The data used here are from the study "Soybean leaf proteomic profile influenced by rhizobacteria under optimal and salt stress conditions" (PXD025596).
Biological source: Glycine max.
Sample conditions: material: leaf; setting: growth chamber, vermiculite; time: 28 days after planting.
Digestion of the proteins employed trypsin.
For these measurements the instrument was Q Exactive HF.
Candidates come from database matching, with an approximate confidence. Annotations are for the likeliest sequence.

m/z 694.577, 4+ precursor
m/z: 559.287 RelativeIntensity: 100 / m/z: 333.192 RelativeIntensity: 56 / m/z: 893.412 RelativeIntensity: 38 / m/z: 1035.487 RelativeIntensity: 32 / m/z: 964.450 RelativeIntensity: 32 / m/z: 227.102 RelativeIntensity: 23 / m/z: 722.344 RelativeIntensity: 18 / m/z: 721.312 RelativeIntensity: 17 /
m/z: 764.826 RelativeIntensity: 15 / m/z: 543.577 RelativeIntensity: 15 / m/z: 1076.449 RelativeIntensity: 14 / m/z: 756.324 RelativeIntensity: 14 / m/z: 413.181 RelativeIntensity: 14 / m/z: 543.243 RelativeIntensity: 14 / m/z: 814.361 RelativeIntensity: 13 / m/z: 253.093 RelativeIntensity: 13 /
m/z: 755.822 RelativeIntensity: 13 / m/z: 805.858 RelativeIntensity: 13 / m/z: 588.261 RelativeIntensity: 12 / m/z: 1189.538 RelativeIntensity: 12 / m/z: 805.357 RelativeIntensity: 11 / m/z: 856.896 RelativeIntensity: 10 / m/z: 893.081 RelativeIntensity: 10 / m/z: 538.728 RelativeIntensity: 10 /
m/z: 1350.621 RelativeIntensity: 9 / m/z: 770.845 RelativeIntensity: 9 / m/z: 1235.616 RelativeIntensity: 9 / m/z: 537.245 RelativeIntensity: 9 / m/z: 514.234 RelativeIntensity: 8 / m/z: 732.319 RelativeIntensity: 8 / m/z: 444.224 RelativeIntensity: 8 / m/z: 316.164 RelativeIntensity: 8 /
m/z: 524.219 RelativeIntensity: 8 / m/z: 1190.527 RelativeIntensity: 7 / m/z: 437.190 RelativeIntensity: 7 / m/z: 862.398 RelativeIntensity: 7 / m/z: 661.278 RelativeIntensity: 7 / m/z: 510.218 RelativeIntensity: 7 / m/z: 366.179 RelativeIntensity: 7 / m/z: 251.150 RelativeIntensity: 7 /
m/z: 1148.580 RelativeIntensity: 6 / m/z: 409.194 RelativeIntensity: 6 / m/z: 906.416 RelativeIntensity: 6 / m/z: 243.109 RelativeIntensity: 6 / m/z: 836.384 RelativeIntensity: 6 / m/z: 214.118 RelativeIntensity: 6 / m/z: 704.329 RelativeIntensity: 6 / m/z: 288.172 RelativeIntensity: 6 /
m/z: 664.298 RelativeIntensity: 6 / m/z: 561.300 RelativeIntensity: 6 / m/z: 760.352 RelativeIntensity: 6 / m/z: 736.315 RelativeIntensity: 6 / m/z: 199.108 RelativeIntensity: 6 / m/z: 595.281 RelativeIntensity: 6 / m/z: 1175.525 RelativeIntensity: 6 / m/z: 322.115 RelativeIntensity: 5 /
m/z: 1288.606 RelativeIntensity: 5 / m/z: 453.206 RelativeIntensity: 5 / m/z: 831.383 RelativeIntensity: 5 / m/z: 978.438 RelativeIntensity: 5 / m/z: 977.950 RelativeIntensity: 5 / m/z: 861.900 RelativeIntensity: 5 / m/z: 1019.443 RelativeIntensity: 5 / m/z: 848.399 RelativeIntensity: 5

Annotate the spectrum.
y2 = 333.192; y4 = 559.287; y5 = 722.344; y6 = 836.384; y7 = 893.412; y8 = 964.450; y9 = 1035.487; y10 = 1148.580; y12 = 1350.621; b3 = 214.118; b8 = 760.352; b9 = 831.383; b12 = 1175.525; b12^2+ = 588.261; b13 = 1288.606; b15^2+ = 770.845; b15^3+ = 514.234; b16^2+ = 814.361; b16^3+ = 543.243; b18^2+ = 906.416; y2-17 = 316.164; y3-18 = 444.224; b16-18^2+ = 805.357; b17-18^2+ = 861.900; b17-17^2+ = 862.398; internal-PE-28 = 199.108; internal-PE = 227.102; internal-GAN = 243.109; internal-LH = 251.150; internal-HD = 253.093; internal-DLH = 366.179; internal-PEW = 413.181; internal-LHDS = 453.206; b16^3+ 13C = 543.577; b16-18^2+ 13C = 805.858

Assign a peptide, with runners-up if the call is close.
#1 VGGANHSHATQDLHDSIAAGNYPEWK [almost certain, 99%]